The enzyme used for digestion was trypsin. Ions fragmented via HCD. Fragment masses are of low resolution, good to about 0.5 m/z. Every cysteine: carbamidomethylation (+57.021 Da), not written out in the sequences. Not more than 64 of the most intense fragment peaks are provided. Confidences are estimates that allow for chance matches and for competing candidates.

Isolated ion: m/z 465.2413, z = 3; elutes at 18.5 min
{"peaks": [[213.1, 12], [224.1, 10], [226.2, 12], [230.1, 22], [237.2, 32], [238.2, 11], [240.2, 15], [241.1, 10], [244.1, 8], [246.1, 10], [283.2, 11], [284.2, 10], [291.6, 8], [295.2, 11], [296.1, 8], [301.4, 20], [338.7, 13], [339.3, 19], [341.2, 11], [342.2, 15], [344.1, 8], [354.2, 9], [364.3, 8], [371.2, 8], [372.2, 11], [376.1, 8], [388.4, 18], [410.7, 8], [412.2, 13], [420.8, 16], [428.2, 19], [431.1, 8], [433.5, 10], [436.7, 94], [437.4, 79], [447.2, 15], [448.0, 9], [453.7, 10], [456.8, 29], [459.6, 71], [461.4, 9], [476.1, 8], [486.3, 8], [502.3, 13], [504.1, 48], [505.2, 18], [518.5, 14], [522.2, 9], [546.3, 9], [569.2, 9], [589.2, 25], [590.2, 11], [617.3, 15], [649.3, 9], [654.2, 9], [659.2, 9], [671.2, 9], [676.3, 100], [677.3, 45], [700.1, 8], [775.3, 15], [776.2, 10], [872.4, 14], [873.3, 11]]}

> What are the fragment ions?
[(295.2, "y5^2"), (338.7, "y6^2"), (388.4, "y7^2"), (431.1, "y3"), (436.7, "y8^2"), (502.3, "y4"), (504.1, "b4-H2O"), (505.2, "b4-H2O 13C"), (518.5, "y9^2"), (522.2, "b4"), (546.3, "b10^2"), (569.2, "y10^2"), (589.2, "y5"), (590.2, "y5 13C"), (676.3, "y6"), (677.3, "y6 13C"), (775.3, "y7"), (776.2, "y7 13C"), (872.4, "y8")]

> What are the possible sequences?
QETYPVSSAQKR (99%)

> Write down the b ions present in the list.
b4 and b10.

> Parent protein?
Plipastatin synthase subunit A (ppsA, P39845), residues 1049 to 1060 (other genes whose proteins hold it: 2).